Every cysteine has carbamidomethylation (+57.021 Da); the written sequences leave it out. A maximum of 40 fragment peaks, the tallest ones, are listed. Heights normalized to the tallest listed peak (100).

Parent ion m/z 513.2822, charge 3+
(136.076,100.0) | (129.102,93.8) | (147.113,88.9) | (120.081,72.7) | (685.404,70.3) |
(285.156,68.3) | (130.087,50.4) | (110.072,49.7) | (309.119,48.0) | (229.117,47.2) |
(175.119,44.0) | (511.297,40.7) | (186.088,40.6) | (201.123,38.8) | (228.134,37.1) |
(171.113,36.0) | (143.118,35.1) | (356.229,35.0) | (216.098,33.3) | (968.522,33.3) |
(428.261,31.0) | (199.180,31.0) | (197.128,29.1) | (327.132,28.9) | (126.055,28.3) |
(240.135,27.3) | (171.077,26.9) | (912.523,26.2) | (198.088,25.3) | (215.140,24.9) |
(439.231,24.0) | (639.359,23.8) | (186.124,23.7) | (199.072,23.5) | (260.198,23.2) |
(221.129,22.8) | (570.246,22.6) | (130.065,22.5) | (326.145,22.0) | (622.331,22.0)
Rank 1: QSQLIDTLQHQVK
ID confidence: strong
PTMs: none; Molecular formula: C66H112N20O22; Calculated monoisotopic mass: 1536.8260 Da; Precursor mass error: -0.8 ppm; Bond coverage: 5 of 12; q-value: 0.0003; Observed mass: 1536.825 Da
Matched peaks:
y1	147.113
y4	511.297
y5	639.359
y8	968.522
b2	216.098
y1-H2O	129.102
y1-NH3	130.087
y3-H2O	356.229
y5-NH3	622.331
b2-H2O	198.088
b2-NH3	199.072
b3-H2O	326.145
b3-NH3	327.132
b4-H2O	439.231
H immonium	110.072

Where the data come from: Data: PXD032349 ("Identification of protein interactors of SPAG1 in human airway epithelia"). The sample comes from Homo sapiens. The peptides come from proteins digested with trypsin. The peptide ions were fragmented by HCD; the mass spectrometer was Q Exactive HF.